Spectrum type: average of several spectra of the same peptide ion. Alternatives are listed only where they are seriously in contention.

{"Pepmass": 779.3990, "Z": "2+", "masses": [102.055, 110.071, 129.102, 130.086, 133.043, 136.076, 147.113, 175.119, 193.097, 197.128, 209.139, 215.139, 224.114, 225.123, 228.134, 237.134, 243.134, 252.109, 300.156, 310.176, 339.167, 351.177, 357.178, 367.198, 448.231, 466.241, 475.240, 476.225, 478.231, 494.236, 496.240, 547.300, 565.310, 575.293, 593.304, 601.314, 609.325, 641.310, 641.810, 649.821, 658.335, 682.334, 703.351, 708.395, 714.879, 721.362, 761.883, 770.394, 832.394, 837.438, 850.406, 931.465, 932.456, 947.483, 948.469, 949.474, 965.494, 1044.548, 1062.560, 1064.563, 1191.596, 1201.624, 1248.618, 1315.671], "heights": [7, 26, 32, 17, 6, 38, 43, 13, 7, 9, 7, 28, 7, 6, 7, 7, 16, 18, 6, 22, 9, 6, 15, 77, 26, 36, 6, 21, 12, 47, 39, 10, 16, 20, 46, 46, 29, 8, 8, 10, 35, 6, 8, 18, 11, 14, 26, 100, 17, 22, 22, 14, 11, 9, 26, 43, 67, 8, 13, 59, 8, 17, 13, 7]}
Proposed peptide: ELNHVQEVLEGYK [99%]
Modified residues: none; Molecular formula: C69H108N18O23; Theoretical neutral mass: 1556.7835 Da; Matched intensity: 91%
Peak annotations: 147.113 y1, 310.176 y2, 367.198 y3, 496.240 y4, 609.325 y5, 708.395 y6, 837.438 y7, 965.494 y8, 1064.563 y9, 1201.624 y10, 601.314 y10 2+, 1315.671 y11, 658.335 y11 2+, 714.879 y12 2+, 243.134 b2, 357.178 b3, 494.236 b4, 593.304 b5, 721.362 b6, 850.406 b7, 949.474 b8, 475.240 b8 2+, 1062.560 b9, 1191.596 b10, 1248.618 b11, 129.102 y1-H2O, 130.086 y1-NH3, 478.231 y4-H2O, 947.483 y8-H2O, 948.469 y8-NH3, 649.821 y11-NH3 2+, 225.123 b2-H2O, 339.167 b3-H2O, 476.225 b4-H2O, 575.293 b5-H2O, 703.351 b6-H2O, 832.394 b7-H2O, 931.465 b8-H2O, 932.456 b8-NH3, 1044.548 b9-H2O, 102.055 a1, 215.139 a2, 466.241 a4, 565.310 a5, 770.394 prec-H2O 2+, 209.139 int(HV-CO), 224.114 int(NH-CO), 228.134 int(LN), 237.134 int(HV), 252.109 int(NH), 300.156 int(LEG), 351.177 int(NHV), 110.071 immonium H, 136.076 immonium Y

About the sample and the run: The sample comes from Homo sapiens. Fragmentation type: HCD.